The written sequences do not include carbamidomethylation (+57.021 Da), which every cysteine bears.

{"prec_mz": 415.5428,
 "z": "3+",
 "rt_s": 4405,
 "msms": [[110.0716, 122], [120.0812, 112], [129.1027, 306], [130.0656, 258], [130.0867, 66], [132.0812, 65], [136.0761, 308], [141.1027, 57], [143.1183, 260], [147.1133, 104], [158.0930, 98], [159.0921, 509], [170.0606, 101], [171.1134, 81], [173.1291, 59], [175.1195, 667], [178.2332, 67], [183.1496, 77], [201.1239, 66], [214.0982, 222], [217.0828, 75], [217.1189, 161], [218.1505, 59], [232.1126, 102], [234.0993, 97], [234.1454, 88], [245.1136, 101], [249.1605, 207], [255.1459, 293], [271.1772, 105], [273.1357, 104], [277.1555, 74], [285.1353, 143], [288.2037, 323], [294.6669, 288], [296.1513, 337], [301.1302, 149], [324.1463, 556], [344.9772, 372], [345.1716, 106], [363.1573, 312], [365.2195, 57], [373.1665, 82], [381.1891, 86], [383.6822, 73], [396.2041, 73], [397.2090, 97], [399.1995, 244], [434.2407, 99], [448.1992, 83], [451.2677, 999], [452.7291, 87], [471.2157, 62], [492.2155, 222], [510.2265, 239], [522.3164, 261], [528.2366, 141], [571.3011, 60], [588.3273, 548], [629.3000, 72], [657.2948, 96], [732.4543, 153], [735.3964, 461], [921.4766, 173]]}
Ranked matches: {"HWWFHYLR": "almost certain"}
Modifications: none; Chemical formula: C64H77N17O10; Theoretical neutral mass: 1243.6039 Da; Error: +2.1 ppm; Cleavages seen: 6 of 7; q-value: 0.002; Organism: Homo sapiens; Observed mass: 1243.607 Da; Order not shown by the fragments: H1-W2
Interpreted peaks:
y(1) +R: 175.12
y(2) +L: 288.20
y(3) +Y: 451.27
y(4) +H: 588.33
y(4)++: 294.67
y(5) +F: 735.40
y(6) +W: 921.48
b(2) +HW: 324.15
b(3) +W: 510.23
b(4) +F: 657.29
y(1)-NH3: 158.09
y(2)-NH3: 271.18
y(3)-NH3: 434.24
y(4)-NH3: 571.30
y(6)-NH3++: 452.73
b(3)-H2O: 492.22
a(2): 296.15
a(4): 629.30
internal YL-CO: 249.16
internal HY-CO: 273.14
internal YL: 277.16
internal FH: 285.14
internal HY: 301.13
internal WW-CO: 345.17
internal WW: 373.17
internal FHY: 448.20
internal WFH: 471.22
immonium H: 110.07
immonium F: 120.08
immonium Y: 136.08
immonium W: 159.09

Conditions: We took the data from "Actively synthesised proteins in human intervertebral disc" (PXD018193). Biological source: Homo sapiens. Sample details: material: nucleus pulposus; clinical group: adolescent idiopathic scoliosis (young, non-degenerated); treatment: ex vivo explant culture with heavy arginine and lysine in hypoxia (1% oxygen); time: 7 days; medium: arginine- and lysine-free alpha-MEM with 10% dialysed FBS, Arg6 and Lys4. Digestion of the proteins employed trypsin. Spectra from Orbitrap Fusion Lumos, fragmentation method HCD.